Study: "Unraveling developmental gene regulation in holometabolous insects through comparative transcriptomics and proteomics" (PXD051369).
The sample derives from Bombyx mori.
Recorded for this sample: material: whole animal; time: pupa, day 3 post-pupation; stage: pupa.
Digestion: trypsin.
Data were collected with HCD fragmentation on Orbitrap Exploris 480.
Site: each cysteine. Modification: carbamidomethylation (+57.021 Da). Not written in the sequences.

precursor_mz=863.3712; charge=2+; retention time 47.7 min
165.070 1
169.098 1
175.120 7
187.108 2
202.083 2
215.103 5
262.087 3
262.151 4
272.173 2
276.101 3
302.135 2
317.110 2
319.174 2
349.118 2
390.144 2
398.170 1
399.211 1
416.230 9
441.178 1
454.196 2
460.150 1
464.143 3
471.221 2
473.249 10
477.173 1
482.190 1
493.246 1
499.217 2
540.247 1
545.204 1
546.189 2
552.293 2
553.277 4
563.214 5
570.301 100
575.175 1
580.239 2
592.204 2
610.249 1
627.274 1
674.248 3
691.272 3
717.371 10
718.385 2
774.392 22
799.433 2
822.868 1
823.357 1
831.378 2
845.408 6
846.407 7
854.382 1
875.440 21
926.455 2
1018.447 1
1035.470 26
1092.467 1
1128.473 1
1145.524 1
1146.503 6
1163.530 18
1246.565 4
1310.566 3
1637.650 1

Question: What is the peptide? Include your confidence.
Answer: VDSNM(+15.99)QCTGFPGPGSR (99%)

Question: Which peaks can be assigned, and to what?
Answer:
ion	m/z
y1	175.12
y2	262.15
y3	319.17
y4	416.23
y5	473.25
y6	570.30
y7	717.37
y8	774.39
y9	875.44
y10	1035.47
y11	1163.53
y12	1310.57
b2	215.10
b3	302.14
b5	563.21
b6	691.27
y6-H2O	552.29
y6-NH3	553.28
y10-NH3	1018.45
y11-H2O	1145.52
y11-NH3	1146.50
y12-CH4SO	1246.57
b4-H2O	398.17
b5-CH4SO	499.22
b5-H2O	545.20
b5-NH3	546.19
b6-CH4SO	627.27
b6-NH3	674.25
a2	187.11
precursor-CH4SO(2+)	831.38
int(SN)	202.08
int(NM(+15.99))	262.09
int(M(+15.99)Q)	276.10
int(DSN)	317.11
int(SNM(+15.99))	349.12
int(NM(+15.99)Q)	390.14
int(DSNM(+15.99))	464.14

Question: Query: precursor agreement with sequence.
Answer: The theoretical m/z is 863.3696, which gives an error of +1.8 ppm.

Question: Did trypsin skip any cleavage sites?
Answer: No site was missed.